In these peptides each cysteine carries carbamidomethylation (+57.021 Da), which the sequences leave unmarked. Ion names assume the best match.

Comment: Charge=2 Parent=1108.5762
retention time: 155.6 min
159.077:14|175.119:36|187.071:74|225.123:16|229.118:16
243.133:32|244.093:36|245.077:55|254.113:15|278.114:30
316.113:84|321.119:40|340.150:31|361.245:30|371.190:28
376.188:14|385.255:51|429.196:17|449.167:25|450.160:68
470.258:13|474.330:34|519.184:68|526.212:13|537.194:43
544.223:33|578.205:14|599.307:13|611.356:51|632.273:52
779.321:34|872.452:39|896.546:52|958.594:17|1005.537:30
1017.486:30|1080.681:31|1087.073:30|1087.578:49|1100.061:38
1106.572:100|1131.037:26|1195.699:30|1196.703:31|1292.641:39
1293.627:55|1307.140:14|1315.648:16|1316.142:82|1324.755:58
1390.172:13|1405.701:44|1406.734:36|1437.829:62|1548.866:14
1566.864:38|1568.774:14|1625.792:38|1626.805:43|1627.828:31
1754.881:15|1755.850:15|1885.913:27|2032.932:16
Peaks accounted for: internal-EDA 316.113; b2+ 321.119; y3+ 361.245; internal-LEDA 429.196; b3+ 450.160; y4+ 474.330; b4-H2O+ 519.184; b4+ 537.194; b5-H2O+ 632.273; b6+ 779.321; y8+ 896.546; y18++ 1005.537; y10+ 1080.681; p-NH3++ 1100.061; y11+ 1195.699; y11+ isotope 1196.703; y12+ 1324.755; y13+ 1437.829; y14-H2O+ 1548.866; y14+ 1566.864
Peptide: (carb)-YNESLELEDAIHTAILTLK
Match confidence: very likely
Elemental formula: C98H158N24O34
Error: +0.3 ppm
Intensity explained: 38%
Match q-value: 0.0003
Taxon: Nematostella vectensis

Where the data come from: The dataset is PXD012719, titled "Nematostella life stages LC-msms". The sample comes from Nematostella vectensis. The proteins were cleaved with trypsin. Acquisition: HCD on Q Exactive.